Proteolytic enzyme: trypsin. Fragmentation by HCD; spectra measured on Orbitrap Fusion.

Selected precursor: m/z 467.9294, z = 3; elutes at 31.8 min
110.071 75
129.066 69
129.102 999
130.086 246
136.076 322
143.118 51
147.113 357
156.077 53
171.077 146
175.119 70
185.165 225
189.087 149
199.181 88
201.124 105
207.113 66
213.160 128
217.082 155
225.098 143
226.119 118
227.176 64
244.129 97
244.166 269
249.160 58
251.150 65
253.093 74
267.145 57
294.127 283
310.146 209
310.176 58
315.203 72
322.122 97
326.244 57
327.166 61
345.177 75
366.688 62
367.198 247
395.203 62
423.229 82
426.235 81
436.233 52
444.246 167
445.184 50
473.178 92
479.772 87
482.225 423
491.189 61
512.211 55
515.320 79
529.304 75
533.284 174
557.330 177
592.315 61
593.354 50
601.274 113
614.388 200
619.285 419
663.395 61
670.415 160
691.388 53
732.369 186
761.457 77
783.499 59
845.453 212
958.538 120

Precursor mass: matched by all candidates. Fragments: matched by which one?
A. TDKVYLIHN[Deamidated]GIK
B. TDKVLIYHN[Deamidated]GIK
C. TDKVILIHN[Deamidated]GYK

Candidate C.

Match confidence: 99%
What each peak is: 110.071 = immonium H, 129.102 = y1-H2O, 130.086 = y1-NH3, 136.076 = immonium Y, 147.113 = y1, 185.165 = int. VI-CO, 189.087 = a2, 199.181 = int. IL-CO, 213.160 = int. VI, 217.082 = b2, 225.098 = int. HN[Deamidated]-CO, 227.176 = int. IL, 244.129 = int. DK, 251.150 = int. IH, 253.093 = int. HN[Deamidated], 310.146 = y5++, 310.176 = y2, 326.244 = int. VIL, 327.166 = b3-H2O, 345.177 = b3, 366.688 = y6++, 367.198 = y3, 423.229 = y7++, 426.235 = b4-H2O, 444.246 = b4, 473.178 = int. HN[Deamidated]GY, 479.772 = y8++, 482.225 = y4, 529.304 = y9++, 557.330 = b5, 593.354 = y10++, 619.285 = y5, 670.415 = b6, 732.369 = y6, 783.499 = b7, 845.453 = y7, 958.538 = y8